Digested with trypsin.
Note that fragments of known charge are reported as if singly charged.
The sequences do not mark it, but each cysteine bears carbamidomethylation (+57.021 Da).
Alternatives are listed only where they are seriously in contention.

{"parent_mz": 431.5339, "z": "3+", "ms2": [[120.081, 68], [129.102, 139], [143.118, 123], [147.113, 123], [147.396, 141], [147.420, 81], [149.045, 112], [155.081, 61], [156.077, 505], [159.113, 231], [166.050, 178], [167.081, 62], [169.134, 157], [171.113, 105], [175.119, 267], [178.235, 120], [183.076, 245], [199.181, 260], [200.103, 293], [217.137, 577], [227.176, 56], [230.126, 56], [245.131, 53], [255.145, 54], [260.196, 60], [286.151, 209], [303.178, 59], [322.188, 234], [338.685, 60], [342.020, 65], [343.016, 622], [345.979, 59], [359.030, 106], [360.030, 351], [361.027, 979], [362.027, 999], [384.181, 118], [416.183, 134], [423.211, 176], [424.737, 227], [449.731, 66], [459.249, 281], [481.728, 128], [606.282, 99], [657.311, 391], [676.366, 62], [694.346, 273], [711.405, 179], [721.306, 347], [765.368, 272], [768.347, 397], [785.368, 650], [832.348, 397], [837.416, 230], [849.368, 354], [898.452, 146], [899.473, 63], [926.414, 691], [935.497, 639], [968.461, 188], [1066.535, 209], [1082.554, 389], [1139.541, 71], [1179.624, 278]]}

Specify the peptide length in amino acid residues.
It has 10 residues.

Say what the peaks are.
- y(1), 175.119
- y(2), 322.188
- y(3), 459.249
- y(3)++, 230.126
- y(4), 606.282
- y(5), 721.306
- y(6), 849.368
- y(7)++, 481.728
- b(2), 200.103
- y(5)-CH4SO, 657.311
- y(6)-CH4SO, 785.368
- y(6)-NH3, 832.348
- y(6)-H2O++, 416.183
- y(7)-CH4SO, 898.452
- y(7)-CH4SO++, 449.731
- b(2)-NH3, 183.076
- immonium F, 120.081

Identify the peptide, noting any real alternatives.
AQMLQDM[Oxidation]HFR
Chance of being right: 0.99

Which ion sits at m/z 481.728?
Ion y(7)++ is the peak at m/z 481.728: the last 7 residues (LQDMHFR), charge 2+.